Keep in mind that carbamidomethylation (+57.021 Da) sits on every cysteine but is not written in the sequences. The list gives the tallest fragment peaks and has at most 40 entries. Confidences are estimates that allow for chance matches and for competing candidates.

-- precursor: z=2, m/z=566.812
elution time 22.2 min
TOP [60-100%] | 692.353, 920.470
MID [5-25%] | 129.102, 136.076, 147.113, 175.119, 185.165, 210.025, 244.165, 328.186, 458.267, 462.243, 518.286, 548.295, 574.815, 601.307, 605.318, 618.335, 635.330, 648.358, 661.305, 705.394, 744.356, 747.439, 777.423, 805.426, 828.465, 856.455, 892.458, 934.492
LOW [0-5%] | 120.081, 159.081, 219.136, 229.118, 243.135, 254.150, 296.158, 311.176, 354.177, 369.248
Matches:
* VLDLSSGGSGLK (99%)
Modified residues: none
Bond coverage: 6 of 11
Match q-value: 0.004
Species: Chlamydomonas reinhardtii
Assignments: y1 +K (147.113), y6 (518.286), y7 +S (605.318), y8 +S (692.353), y9 +L (805.426), y10 +D (920.470), b3 +VLD (328.186), y1-H2O (129.102), a2 (185.165), LD internal (229.118)

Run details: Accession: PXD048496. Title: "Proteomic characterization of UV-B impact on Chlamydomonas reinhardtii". The sample derives from Chlamydomonas reinhardtii. The sample: material: cells, membrane-enriched pellet; treatment: control (UV-B blocked); time: 16 h; medium: High Salt Medium. Enzyme used for proteolysis: trypsin. Instrument | Q Exactive HF.